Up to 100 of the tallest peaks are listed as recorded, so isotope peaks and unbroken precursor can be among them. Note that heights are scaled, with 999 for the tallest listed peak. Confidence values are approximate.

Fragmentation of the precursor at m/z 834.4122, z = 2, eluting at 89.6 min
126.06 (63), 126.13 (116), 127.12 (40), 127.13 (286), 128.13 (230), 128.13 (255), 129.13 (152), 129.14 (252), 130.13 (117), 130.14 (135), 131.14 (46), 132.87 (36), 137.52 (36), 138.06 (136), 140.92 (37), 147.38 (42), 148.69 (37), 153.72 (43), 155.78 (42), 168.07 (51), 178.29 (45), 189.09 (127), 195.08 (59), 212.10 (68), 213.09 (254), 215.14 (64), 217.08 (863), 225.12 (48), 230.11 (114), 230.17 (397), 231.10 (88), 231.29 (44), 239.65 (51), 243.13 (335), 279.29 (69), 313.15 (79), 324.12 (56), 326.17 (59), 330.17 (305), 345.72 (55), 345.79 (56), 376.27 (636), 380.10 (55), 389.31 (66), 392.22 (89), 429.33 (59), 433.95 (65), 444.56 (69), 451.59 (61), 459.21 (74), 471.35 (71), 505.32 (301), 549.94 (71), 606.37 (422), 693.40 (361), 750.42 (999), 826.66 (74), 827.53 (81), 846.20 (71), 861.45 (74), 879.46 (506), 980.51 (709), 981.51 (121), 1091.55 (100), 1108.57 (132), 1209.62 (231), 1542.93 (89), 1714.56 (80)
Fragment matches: y1 = 376.27 | y2 = 505.32 | y3 = 606.37 | y4 = 693.40 | y5 = 750.42 | y6 = 879.46 | y7 = 980.51 | y8 = 1108.57 | y9 = 1209.62 | b2 = 217.08 | b3 = 330.17 | b4 = 459.21 | y6-H2O = 861.45 | y8-NH3 = 1091.55 | a2 = 189.09 | internal-TQ-H2O = 212.10 | internal-ET-H2O = 213.09 | internal-EI-CO = 215.14 | internal-EI-H2O = 225.12 | internal-TQ = 230.11 | internal-ET = 231.10 | internal-EI = 243.13 | intact tag = 230.17 | reporter ion = 126.13 | reporter ion = 127.12 | reporter ion = 127.13 | reporter ion = 128.13 | reporter ion = 128.13 | reporter ion = 129.13 | reporter ion = 129.14 | reporter ion = 130.13 | reporter ion = 130.14 | reporter ion = 131.14 | y7 13C = 981.51
Best match: SEIETQTEGSTEK[TMT6plex] (secure, 99%)
Formula: C65[13C]4H115N16[15N]O30
Calculated mass: 1666.8100 Da
Precursor mass error: -0.1 ppm
Share of listed intensity explained: 81%
Cleavages seen: 11 of 12
Protein match: Optineurin (OPTN, Q96CV9)
Stretches of unproven order: S1-E2

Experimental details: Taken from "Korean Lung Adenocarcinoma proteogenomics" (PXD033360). Taxon: Homo sapiens. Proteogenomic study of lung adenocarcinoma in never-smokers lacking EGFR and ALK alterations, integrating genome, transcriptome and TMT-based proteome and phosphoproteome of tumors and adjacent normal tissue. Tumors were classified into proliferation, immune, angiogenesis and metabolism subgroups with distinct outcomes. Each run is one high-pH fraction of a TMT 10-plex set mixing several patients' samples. Experimental condition: material: lung tissue; clinical group: never-smoker lung adenocarcinoma without EGFR or ALK alteration; extract: tryptic peptides, high-pH reversed-phase fraction, global proteome; fraction: 14. The peptides result from digestion with trypsin. Tandem mass spectra were obtained on Q Exactive by means of HCD fragmentation.